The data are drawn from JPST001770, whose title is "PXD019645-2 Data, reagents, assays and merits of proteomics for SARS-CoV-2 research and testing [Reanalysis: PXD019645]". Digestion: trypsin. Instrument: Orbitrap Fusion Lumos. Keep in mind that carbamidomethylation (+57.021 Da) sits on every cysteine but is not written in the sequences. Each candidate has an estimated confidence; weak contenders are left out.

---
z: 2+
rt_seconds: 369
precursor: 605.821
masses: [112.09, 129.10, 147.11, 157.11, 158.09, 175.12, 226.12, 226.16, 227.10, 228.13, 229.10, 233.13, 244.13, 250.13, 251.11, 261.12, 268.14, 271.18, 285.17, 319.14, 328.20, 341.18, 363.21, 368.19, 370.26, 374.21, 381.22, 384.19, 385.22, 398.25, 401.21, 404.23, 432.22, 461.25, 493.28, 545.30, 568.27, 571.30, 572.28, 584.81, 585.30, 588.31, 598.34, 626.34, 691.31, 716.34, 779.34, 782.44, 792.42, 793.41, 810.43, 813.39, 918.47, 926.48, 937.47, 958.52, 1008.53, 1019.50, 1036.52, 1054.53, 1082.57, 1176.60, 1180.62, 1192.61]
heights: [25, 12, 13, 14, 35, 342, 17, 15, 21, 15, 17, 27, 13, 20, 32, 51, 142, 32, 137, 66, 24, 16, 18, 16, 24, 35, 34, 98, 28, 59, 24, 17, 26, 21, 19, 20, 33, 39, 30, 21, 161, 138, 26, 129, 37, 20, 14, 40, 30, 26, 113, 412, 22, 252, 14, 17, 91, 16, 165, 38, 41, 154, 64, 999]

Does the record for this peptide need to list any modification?
The answer is no.

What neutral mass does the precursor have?
1209.627 Da [(m/z − 1.00728) × 2].

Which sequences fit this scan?
QRLPMPSPER (confidence 0.99)

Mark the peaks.
175.12 -> y1 | 401.21 -> y3 | 585.30 -> y5 | 716.34 -> y6 | 813.39 -> y7 | 926.48 -> y8 | 1082.57 -> y9 | 285.17 -> b2 | 398.25 -> b3 | 626.34 -> b5 | 810.43 -> b7 | 1036.52 -> b9 | 157.11 -> y1-H2O | 158.09 -> y1-NH3 | 384.19 -> y3-NH3 | 568.27 -> y5-NH3 | 268.14 -> b2-NH3 | 381.22 -> b3-NH3 | 792.42 -> b7-H2O | 793.41 -> b7-NH3 | 1019.50 -> b9-NH3 | 370.26 -> a3 | 782.44 -> a7 | 1008.53 -> a9 | 227.10 -> internal-PE | 229.10 -> internal-PM | 112.09 -> immonium R-NH3

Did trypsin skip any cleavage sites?
1, C-terminal to R2.

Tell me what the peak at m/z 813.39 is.
m/z 813.39 is y7: the last 7 residues (PMPSPER), charge 1+.

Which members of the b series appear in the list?
b2, b3, b5, b7 and b9.

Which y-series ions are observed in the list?
y1, y3, y5, y6, y7, y8 and y9.